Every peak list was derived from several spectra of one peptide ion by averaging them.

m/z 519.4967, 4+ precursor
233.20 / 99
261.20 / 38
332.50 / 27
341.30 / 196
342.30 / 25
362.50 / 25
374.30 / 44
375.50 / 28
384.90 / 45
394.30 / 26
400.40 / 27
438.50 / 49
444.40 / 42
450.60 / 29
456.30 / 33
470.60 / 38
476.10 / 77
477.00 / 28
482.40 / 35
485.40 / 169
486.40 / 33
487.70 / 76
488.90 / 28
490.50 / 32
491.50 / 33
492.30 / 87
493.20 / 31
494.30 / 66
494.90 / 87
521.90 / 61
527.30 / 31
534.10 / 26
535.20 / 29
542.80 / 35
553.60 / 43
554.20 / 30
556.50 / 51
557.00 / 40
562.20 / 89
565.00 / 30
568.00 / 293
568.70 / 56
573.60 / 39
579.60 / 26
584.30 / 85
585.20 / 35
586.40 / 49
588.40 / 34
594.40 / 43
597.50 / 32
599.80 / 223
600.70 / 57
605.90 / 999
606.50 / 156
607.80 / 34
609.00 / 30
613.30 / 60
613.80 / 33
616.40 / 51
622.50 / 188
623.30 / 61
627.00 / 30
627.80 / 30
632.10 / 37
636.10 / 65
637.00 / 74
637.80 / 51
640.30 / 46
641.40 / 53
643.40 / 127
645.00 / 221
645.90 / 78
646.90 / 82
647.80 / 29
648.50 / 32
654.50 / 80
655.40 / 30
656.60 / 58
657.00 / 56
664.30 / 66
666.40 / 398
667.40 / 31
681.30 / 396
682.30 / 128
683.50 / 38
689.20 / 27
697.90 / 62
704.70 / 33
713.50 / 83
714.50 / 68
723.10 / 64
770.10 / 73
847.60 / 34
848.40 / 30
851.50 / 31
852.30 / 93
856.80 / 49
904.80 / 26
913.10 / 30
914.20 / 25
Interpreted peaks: 605.90: y16+++, 681.30: y6, 568.00: y15+++, 645.00: y12++, 341.30: y6++, 485.40: y9++, 682.30: y6 isotope, 643.40: y17+++, 233.20: a2, 584.30: y5, 713.50: y13++, 374.30: b3, 261.20: b2, 585.20: y5 isotope, 527.30: y4
Candidate: M(ox)IIYLHGFDSNSPGNHEK (prob. 99%)
Protein: UPF0227 protein YcfP (ycfP, P0A8E1)
Position in protein: 1-18
Organism: Escherichia coli

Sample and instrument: The material is from Escherichia coli. The fragments were produced by CID. Fragment masses are of low resolution, good to about 0.5 m/z.